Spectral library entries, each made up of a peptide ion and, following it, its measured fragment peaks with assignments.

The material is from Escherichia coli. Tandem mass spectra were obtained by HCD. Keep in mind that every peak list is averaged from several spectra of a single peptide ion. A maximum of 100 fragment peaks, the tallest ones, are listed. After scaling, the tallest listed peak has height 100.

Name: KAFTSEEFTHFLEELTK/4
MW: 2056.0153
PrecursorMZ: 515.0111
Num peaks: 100
147.113 54 y1
153.102 22
155.117 9
167.118 14
171.076 10 int TS-H2O
171.113 12
173.129 14
175.119 12
176.107 8
182.129 8 b2-H2O
183.113 14 b2-NH3
185.128 14
185.165 9
187.144 11 int LT-CO
189.087 12 int TS
191.118 9
199.071 26 int SE-H2O
200.139 19 b2
201.123 8
207.113 7
212.139 7
213.087 8
215.139 16 int LT
215.626 9 b4-H2O^2+
217.082 18 int SE
217.137 20
218.150 8
221.128 18 int FT-CO
223.132 11
230.150 20 y2-H2O
231.116 12 int FT-H2O
231.150 12
239.114 32 int TH
241.081 17 int EE-H2O
248.160 68 y2
249.123 26 int FT
250.136 9
251.068 12
259.090 14 int EE
263.201 76
264.204 79
265.207 85
283.176 8
285.135 12 int HF
329.198 19 b3-H2O
347.208 26 b3
361.245 30 y3
368.172 10
393.225 8
416.227 13
430.245 76 b4-H2O
448.256 42 b4
469.220 10
472.275 12 y4-H2O
473.249 10
482.241 8
490.287 36 y4
497.210 19
499.268 21 int THFL
500.262 12 y8-NH3^2+
508.774 89 y8^2+
517.276 46 b5-H2O
519.247 10 int FLEE
535.288 38 b5
559.299 49 y9^2+
601.320 11 y5-H2O
616.289 10
619.330 44 y5
623.828 9 y10-H2O^2+
626.259 9
628.311 12
632.832 65 y10^2+
633.326 33 y10^2+ iso1
644.281 22
646.320 16 b6-H2O
656.303 9
662.294 7
663.304 7
664.323 33 b6
679.347 8
688.347 56 y11-H2O^2+
697.353 50 y11^2+
700.378 15
732.414 66 y6
743.867 13
749.405 9
752.868 32 y12-H2O^2+
757.360 19
761.877 17 y12^2+
769.382 11
773.320 9
778.388 8
793.375 11 b7
879.482 100 y7
886.409 17
1015.451 17
1016.546 33 y8
1117.590 15 y9
1118.578 10 y9 iso1
1144.498 7
How sure: near certain

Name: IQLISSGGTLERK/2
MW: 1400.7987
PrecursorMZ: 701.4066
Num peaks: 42
101.007 32
101.072 10 immonium Q
110.072 24
120.082 13
129.103 69 y1-H2O
130.088 16 y1-NH3
131.119 17
136.077 33
147.114 14 y1
175.120 28
185.165 9
199.181 9
225.124 15 b2-NH3
226.122 10
242.152 100 b2
251.153 16
266.126 15
299.213 7
314.173 23
355.237 52 b3
368.710 29
417.233 11
421.716 15
483.270 18
580.838 11 y11^2+
636.357 12 y12-NH3^2+
655.357 18
669.824 21
678.826 45
691.838 27
692.830 11
718.379 22
726.396 14
736.418 39
760.438 13 y7
831.458 14
842.421 43
847.468 18 y8
882.479 15
934.502 69 y9
1047.590 36 y10
1160.668 43 y11
How sure: near certain